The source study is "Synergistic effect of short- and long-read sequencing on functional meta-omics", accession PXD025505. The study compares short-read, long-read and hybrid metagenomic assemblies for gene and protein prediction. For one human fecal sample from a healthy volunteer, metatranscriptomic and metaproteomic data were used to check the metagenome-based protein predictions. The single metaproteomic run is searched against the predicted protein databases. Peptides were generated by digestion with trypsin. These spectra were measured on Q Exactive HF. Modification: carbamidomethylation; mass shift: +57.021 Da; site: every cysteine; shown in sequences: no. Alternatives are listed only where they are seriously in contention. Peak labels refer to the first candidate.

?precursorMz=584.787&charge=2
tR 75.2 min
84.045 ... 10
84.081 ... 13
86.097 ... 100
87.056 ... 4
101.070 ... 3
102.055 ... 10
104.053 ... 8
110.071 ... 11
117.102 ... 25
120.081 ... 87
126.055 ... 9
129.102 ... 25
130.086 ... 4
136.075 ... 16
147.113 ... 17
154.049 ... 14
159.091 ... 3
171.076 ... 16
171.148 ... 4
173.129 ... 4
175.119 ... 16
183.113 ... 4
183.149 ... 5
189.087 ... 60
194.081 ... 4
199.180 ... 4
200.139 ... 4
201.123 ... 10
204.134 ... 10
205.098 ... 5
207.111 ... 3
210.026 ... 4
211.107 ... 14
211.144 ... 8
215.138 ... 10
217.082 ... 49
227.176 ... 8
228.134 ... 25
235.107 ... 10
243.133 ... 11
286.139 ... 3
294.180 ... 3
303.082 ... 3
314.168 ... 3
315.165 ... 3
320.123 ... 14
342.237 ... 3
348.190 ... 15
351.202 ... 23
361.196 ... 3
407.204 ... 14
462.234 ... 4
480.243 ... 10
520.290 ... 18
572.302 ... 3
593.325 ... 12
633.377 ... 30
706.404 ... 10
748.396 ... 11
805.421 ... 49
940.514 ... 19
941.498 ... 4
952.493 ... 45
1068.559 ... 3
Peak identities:
y1 +R: 175.119
y3 +TM: 407.204
y4 +L: 520.290
y5 +L: 633.377
y6 +D: 748.396
y7 +G: 805.421
y8 +F: 952.493
b2 +SE: 217.082
a2: 189.087
int LL-28: 199.180
int FG: 205.098
int LT: 215.138
int LL: 227.176
int GDL: 286.139
int FGD: 320.123
immonium E-18: 84.045
immonium L/I: 86.097
immonium E: 102.055
immonium M: 104.053
immonium F: 120.081
Best candidate: SEFGDLLTMR [near certain, 99%]
Modified residues: none; Calculated mass: 1167.5594 Da; Intensity explained: 58%; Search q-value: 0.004